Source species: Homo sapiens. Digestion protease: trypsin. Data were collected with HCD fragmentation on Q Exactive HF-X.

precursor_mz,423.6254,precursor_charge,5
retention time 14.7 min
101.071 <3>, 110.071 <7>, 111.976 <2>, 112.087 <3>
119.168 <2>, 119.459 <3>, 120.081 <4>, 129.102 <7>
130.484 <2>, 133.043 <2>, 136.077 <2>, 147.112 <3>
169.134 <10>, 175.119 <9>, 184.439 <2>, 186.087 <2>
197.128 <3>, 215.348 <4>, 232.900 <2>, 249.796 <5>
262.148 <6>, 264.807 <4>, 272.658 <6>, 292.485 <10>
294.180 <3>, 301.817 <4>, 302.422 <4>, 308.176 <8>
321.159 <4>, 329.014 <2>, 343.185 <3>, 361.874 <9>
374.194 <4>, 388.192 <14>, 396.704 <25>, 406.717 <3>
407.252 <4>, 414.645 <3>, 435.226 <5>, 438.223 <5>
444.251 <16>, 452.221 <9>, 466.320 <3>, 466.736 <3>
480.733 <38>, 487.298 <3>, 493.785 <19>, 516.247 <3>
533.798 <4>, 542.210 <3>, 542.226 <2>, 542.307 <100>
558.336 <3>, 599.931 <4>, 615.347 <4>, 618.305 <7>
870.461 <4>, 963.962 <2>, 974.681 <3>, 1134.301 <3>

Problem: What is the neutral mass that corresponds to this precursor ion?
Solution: Result 2113.091 Da; calc: (m/z − 1.00728) × 5.

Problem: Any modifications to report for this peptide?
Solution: Yes. Present: carbamidomethylation on C6 and carbamidomethylation on C17.

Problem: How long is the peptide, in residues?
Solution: 18 residues in total.

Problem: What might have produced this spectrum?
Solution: RLHHAC(+57.02)QGAPVLRPSVC(+57.02)R
Conf.: 99%

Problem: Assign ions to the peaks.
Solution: 101.071 [immonium Q]; 110.071 [immonium H]; 112.087 [immonium R-17]; 133.043 [immonium C(cam)]; 169.134 [PV-28 internal]; 175.119 [y1]; 186.087 [QG internal]; 197.128 [PV internal]; 272.658 [b4^2]; 301.817 [b7^3]; 308.176 [b5^2]; 361.874 [y9^3]; 388.192 [b6^2]; 407.252 [b3]; 444.251 [y7^2]; 452.221 [b7^2]; 480.733 [b8^2]; 493.785 [y8^2]; 516.247 [b9^2]; 533.798 [y9-17^2]; 542.307 [y9^2]; 615.347 [b5]; 618.305 [y5]; 870.461 [y7-17]

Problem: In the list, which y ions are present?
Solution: y1, y5, y7, y8 and y9.

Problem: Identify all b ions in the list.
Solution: b3, b4, b5, b6, b7, b8 and b9.